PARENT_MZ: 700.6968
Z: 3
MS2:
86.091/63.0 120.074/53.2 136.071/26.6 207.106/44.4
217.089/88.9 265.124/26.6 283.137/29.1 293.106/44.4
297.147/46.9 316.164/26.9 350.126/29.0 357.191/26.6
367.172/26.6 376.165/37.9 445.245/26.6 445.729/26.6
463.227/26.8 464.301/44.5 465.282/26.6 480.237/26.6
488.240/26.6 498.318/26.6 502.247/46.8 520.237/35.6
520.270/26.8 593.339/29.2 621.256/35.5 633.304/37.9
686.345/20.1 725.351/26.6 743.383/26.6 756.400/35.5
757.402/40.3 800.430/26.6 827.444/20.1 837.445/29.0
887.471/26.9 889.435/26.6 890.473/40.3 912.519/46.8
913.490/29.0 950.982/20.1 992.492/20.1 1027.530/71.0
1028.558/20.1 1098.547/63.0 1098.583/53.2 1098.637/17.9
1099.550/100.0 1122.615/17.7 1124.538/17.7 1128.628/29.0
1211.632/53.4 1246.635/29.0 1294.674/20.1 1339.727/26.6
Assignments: y5 at 593.339; y6 at 756.400; y9 at 1027.530; y10 at 1098.547; y11 at 1211.632; b5 at 520.237; b8 at 889.435; y7-H2O at 837.445; b3-H2O at 316.164; b7-H2O at 743.383
Plausible peptides:
1) FSVADLQQIADGVYEGFLK, probability 90%
Modifications: none
Chemical formula: C97H146N22O30
Calculated mass: 2099.0575 Da

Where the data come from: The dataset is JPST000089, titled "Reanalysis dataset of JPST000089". The origin of the sample is Homo sapiens. Digested with trypsin. Recorded on TripleTOF 5600.